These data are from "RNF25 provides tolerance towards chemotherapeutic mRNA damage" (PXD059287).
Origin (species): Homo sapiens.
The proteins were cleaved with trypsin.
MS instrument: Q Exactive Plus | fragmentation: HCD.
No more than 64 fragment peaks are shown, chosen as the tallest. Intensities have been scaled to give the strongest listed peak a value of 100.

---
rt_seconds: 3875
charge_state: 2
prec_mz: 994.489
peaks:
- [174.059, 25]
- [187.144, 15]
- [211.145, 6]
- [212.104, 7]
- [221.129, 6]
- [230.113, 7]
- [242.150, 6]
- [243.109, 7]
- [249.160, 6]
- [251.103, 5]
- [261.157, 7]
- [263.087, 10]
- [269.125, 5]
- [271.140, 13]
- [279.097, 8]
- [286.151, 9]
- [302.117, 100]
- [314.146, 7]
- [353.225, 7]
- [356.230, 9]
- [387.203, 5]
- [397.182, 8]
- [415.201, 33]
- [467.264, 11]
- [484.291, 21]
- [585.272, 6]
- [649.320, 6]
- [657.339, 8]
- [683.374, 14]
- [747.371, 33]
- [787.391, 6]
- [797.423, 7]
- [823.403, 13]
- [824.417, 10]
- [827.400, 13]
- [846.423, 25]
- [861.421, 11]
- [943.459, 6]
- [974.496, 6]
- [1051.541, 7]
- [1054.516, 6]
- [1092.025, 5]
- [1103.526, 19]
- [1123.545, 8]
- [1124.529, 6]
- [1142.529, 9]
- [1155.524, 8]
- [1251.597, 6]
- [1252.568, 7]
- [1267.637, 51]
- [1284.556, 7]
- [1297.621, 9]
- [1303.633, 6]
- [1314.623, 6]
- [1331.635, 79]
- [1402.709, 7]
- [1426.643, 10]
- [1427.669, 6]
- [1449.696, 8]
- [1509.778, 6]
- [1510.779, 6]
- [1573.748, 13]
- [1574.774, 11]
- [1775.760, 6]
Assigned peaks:
y2 261.157
y6 747.371
y7 861.421
y8 974.496
y11 1331.635
y12^2 787.391
b1 174.059
b2 302.117
b3 415.201
b4 657.339
y3-H2O 356.230
y6-CH4SO 683.374
y11-CH4SO 1267.637
y12-CH4SO 1509.778
b11-H2O 1449.696
a3 387.203
int(NP) 212.104
int(QL) 242.150
int(QLK(+114.04)) 484.291
int(PMEIN) 585.272
y12-CH4SO isotope 1510.779
Candidate: (+42.01)-MQLK(+114.04)PMEINPEM(+15.99)LNK
Est. probability: 99%
PTMs: acetylation on the N-terminus, a diglycine remnant of ubiquitin on K4 and oxidation on M12 | Matched intensity: 54% | Cleavages seen: 8 of 14 | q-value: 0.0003 | Protein match: Ubiquitin carboxyl-terminal hydrolase isozyme L1 (UCHL1, P09936) | Position in protein: 1-15 | Protein's organism: Homo sapiens